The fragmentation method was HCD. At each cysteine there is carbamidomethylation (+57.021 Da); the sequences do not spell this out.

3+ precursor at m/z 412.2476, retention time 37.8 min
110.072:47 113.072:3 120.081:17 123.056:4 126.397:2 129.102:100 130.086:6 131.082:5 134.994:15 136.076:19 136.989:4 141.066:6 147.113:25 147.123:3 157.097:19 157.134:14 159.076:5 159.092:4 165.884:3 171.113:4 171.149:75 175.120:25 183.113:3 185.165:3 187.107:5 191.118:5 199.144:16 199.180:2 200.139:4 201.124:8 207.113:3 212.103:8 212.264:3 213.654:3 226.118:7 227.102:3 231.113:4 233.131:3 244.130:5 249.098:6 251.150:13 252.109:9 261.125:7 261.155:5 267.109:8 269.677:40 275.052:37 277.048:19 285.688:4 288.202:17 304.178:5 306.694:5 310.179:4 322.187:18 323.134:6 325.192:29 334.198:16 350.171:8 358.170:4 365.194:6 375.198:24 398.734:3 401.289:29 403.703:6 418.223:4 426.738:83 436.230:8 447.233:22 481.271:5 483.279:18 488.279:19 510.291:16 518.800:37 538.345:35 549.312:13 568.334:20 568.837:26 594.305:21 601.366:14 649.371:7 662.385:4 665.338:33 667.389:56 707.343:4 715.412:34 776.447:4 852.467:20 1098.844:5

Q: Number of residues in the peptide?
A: A total of 11 residues.

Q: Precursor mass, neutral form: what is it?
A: The value is 1233.721 Da, the product of (m/z − 1.00728) and 3.

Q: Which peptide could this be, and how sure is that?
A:
1. VVALHNLINNK: 0.99

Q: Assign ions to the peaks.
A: H immonium 110.072, y1-H2O 129.102, y1-NH3 130.086, y2++ 131.082, y1 147.113, a2 171.149, b2 199.144, y2-NH3 244.130, y2 261.155, int. ALH 322.187, y3-NH3 358.170, int. LHN 365.194, y3 375.198, y7-NH3++ 418.223, y7++ 426.738, int. ALHN 436.230, y8++ 483.279, y4 488.279, y9-NH3++ 510.291, y9++ 518.800, y10++ 568.334, y10++ isotope 568.837, y5 601.366, y6 715.412, y7 852.467

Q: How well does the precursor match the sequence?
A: Compared with the calculated m/z (412.2471), the error amounts to +1.3 ppm.

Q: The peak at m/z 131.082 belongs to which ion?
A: That peak, m/z 131.082, is y2++: the last 2 residues (NK), charge 2+.

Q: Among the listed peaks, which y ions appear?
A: y1, y2, y3, y4, y5, y6, y7, y8, y9 and y10.

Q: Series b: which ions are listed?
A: b2.